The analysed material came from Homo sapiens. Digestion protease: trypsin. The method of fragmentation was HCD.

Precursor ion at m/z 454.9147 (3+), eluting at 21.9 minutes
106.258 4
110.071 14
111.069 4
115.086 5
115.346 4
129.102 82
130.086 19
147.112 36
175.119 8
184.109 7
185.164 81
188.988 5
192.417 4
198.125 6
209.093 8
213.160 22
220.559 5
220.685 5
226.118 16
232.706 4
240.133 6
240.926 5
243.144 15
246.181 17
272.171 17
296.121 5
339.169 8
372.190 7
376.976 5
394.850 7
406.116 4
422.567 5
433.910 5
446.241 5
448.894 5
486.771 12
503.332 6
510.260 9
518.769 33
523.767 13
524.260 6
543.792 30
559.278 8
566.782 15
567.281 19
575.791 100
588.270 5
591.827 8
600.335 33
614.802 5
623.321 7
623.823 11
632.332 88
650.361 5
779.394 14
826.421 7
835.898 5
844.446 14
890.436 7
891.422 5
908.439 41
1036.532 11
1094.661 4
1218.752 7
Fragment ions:
147.112 → y1
246.181 → y2
779.394 → y6
908.439 → y7
1036.532 → y8
518.769 → y8++
575.791 → y9++
632.332 → y10++
213.160 → b2
559.278 → b9++
129.102 → y1-H2O
130.086 → y1-NH3
486.771 → y8-CH4SO++
510.260 → y8-NH3++
543.792 → y9-CH4SO++
566.782 → y9-H2O++
567.281 → y9-NH3++
600.335 → y10-CH4SO++
623.823 → y10-NH3++
185.164 → a2
243.144 → int(NK)
372.190 → int(NKE)
Sequence: VLNKEEM(+15.99)EKVK - confident, 99%
Calculated monoisotopic mass: 1361.7225 Da | Mass error: -0.1 ppm | Intensity explained: 71% | From protein: Caspase-1 (CASP1, P29466) | Position in protein: 34-44